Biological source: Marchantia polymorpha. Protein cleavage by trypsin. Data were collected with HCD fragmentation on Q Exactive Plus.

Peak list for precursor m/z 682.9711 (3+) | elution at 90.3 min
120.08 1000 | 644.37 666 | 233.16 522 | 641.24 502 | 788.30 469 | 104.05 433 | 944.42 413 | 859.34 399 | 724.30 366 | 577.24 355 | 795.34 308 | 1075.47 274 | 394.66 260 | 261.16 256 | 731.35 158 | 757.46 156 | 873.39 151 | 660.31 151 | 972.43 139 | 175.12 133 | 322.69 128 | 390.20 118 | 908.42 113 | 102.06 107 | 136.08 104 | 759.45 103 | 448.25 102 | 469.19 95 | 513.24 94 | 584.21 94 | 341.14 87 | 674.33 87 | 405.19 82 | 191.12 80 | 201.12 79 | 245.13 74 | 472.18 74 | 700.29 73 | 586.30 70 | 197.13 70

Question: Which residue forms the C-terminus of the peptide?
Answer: R (arginine).

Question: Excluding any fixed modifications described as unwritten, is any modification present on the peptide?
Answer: Yes, the peptide bears oxidation on M16 and oxidation on M17.

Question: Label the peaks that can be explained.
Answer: 175.12: y1 +R, 469.19: y3 +M[+15.9949]M[+15.9949], 584.21: y4 +D, 641.24: y5 +G, 788.30: y6 +F, 394.66: y6++, 859.34: y7 +A, 972.43: y8 +L, 261.16: b2 +LF, 390.20: b3 +E, 873.39: b8, 944.42: b9 +A, 1075.47: b10 +M, 405.19: y3-CH4SO, 577.24: y5-CH4SO, 724.30: y6-CH4SO, 795.34: y7-CH4SO, 908.42: y8-CH4SO, 233.16: a2, 245.13: int ML, 341.14: int PDGA, 472.18: int PDGAM, 102.06: E immonium, 104.05: M immonium, 120.08: F immonium

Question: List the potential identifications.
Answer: LFEVDPDGAMLAFGDM[+15.9949]M[+15.9949]R
Match confidence: 99%
Not ruled out: none found

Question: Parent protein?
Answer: Acyl-[acyl-carrier-protein] desaturase (AXG93_4548s1100, A0A176W9S2), residues 318 to 335.

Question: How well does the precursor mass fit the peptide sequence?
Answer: The theoretical m/z is 682.9705, which gives an error of +0.9 ppm.